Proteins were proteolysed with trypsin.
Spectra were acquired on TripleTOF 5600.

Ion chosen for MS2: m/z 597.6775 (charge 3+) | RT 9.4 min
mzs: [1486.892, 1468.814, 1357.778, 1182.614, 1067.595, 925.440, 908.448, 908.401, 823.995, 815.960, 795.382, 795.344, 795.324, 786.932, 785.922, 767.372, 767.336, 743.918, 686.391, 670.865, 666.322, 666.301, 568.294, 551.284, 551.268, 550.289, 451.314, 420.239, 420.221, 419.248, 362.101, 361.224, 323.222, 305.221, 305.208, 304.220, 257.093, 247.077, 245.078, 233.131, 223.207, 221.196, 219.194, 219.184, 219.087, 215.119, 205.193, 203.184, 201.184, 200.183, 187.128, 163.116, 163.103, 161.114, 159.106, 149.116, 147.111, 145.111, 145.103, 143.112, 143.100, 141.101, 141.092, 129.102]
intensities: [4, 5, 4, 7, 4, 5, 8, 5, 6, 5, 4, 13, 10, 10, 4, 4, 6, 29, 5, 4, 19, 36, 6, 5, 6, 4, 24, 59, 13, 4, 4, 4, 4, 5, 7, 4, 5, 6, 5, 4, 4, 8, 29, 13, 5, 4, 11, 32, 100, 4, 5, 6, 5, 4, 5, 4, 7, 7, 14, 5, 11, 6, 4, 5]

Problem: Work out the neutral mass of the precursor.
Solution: It comes to 1790.011 Da, via (m/z − 1.00728) × 3.

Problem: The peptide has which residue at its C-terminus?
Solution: Lysine [K].

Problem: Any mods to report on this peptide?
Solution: Yes, it bears an iTRAQ 8-plex tag on the N-terminus, an iTRAQ 8-plex tag on K6 and an iTRAQ 8-plex tag on K7.

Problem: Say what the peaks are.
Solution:
- y1, 451.314
- b1, 420.239
- b2, 551.284
- b3, 666.301
- b4, 795.344
- b6++, 670.865
- tag ion, 305.208

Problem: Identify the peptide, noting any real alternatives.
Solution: (+304.21)-DMDELK(+304.21)K(+304.21), confident